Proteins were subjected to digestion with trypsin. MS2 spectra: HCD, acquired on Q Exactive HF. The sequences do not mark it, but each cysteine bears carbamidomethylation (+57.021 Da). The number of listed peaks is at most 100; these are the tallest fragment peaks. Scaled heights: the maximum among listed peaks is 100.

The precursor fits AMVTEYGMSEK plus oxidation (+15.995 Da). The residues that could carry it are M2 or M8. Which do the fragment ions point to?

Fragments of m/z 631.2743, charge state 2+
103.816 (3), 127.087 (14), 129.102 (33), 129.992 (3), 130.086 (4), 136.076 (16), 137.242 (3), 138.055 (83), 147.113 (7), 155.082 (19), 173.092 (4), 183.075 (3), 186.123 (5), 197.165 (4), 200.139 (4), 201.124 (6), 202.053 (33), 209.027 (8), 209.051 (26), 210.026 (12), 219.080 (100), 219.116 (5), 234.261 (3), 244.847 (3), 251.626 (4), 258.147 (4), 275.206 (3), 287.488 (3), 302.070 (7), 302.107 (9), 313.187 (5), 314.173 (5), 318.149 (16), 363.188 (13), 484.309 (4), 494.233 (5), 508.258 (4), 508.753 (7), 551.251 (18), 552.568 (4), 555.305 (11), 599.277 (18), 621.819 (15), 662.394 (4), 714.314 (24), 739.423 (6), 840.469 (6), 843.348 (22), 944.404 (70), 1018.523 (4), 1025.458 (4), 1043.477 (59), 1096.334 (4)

b2 at 219.080, y8 at 944.404 and y9 at 1043.477 can be explained by M2 but not by M8. The peptide is AM[+15.9949]VTEYGMSEK, with the modification on M2.

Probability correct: 99%
Ions assigned: 129.102 (y1-H2O) | 130.086 (y1-NH3) | 136.076 (Imm-Y) | 147.113 (y1) | 155.082 (b2-CH4SO) | 201.124 (internal VT) | 219.080 (b2) | 258.147 (y2-H2O) | 318.149 (b3) | 363.188 (y3) | 494.233 (y4) | 551.251 (y5) | 599.277 (precursor-CH4SO^2) | 714.314 (y6) | 843.348 (y7) | 944.404 (y8) | 1025.458 (y9-H2O) | 1043.477 (y9)